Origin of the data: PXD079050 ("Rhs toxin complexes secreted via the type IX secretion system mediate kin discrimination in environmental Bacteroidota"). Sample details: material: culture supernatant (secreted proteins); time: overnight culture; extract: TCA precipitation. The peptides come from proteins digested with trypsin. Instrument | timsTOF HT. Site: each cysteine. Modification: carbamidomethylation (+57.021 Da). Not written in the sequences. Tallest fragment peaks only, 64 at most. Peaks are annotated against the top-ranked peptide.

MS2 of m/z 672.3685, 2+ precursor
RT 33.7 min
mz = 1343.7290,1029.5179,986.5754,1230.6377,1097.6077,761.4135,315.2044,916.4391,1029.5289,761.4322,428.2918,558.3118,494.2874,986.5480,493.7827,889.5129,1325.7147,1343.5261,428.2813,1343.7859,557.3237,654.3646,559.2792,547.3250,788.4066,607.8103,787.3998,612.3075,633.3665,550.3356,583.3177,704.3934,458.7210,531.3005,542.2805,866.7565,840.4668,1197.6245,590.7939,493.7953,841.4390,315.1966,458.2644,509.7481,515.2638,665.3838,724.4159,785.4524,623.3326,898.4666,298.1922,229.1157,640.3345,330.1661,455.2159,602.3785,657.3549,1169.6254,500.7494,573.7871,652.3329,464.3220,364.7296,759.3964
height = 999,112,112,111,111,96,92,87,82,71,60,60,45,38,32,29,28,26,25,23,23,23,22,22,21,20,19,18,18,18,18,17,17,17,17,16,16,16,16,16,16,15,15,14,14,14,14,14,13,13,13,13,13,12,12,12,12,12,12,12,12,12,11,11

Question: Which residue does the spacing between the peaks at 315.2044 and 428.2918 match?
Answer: The observed gap, 113.0874, agrees with the residue mass of leucine or isoleucine (L/I), 113.0841.

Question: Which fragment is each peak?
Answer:
ion	m/z
y3+	315.2044
y4+	428.2918
y5+	557.3237
y6+	704.3934
y7+	761.4135
y8+	889.5129
y9+	986.5754
y9++	493.7827
y10++	558.3118
y11+	1230.6377
b2+	229.1157
b4+	455.2159
b5+	583.3177
b6+	640.3345
b7+	787.3998
b8+	916.4391
b8++	458.7210
b9+	1029.5289
b9++	515.2638
b11+	1197.6245
y10-H2O+	1097.6077
b11-NH3++	590.7939
a3+	330.1661
a11+	1169.6254
p+	1343.7290

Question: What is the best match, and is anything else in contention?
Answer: LDEPKGFELPAK
Match confidence: 0.99